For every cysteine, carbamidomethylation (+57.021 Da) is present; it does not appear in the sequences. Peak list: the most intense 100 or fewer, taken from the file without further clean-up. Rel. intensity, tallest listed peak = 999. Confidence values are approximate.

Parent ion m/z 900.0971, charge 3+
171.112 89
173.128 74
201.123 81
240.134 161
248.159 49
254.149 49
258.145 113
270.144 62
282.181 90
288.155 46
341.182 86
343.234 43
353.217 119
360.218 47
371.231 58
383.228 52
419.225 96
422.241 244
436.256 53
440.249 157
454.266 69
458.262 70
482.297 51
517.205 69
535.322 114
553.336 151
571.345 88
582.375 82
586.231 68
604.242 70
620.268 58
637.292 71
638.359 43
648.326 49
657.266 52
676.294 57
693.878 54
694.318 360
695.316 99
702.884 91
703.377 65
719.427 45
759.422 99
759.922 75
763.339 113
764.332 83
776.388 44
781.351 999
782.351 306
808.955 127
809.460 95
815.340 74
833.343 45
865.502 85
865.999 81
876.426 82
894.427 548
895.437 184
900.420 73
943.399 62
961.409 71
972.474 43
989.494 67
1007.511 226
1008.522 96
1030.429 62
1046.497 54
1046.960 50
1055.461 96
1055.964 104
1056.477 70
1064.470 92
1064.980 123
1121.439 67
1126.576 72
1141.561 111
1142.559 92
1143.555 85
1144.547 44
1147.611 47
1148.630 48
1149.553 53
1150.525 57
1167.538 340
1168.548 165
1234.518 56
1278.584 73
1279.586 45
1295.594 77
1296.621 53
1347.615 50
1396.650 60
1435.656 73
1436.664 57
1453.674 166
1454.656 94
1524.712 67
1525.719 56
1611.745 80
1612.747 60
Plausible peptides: {"VASISLPTSCASAGTQCLISGW(+31.99)GNTK": "90%"}
Formula: C112H184N32O41S2 | Mass error: -1.6 ppm | From protein: Serine protease 1 (PRSS1, P00760) | Protein positions: 123-148 | Protein's organism: Bos taurus | Order taken from the database: V1-A2, P7-A11, G23-N24, T25-K26
Fragment ions: 171.112 b2, 173.128 internal SI-CO, 201.123 internal SI, 240.134 b3-H2O, 248.159 y2, 258.145 b3, 270.144 internal SIS-H2O, 288.155 internal SIS, 343.234 a4, 353.217 b4-H2O, 371.231 b4, 419.225 y4, 440.249 b5-H2O, 458.262 b5, 517.205 internal PTSCA, 553.336 b6-H2O, 571.345 b6, 604.242 internal PTSCAS, 620.268 y5-NH3, 637.292 y5, 676.294 y6-H2O, 694.318 y6, 695.316 y6 isotope, 763.339 y7-H2O, 764.332 y7-NH3, 781.351 y7, 782.351 y7 isotope, 876.426 y8-H2O, 894.427 y8, 895.437 y8 isotope, 989.494 y9-H2O, 1007.511 y9, 1008.522 y9 isotope, 1055.461 y20-H2O 2+, 1055.964 y20-H2O 2+ isotope, 1064.470 y20 2+, 1064.980 y20 2+ isotope, 1149.553 y10-H2O, 1150.525 y10-NH3, 1167.538 y10, 1168.548 y10 isotope, 1278.584 y11-NH3, 1279.586 y11-NH3 isotope, 1295.594 y11, 1396.650 y12, 1435.656 y13-H2O, 1436.664 y13-H2O isotope, 1453.674 y13, 1524.712 y14, 1525.719 y14 isotope, 1611.745 y15, 1612.747 y15 isotope

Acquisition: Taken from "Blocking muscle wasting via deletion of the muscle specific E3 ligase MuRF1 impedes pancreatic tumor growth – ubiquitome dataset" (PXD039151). The sample was sourced from Mus musculus. Recorded for this sample: material: tibialis anterior muscle (pooled); extract: diGly (K-ε-GG) ubiquitin remnant peptide enrichment. Protein digestion was performed with trypsin. Recorded with HCD fragmentation (instrument: Orbitrap Fusion Lumos).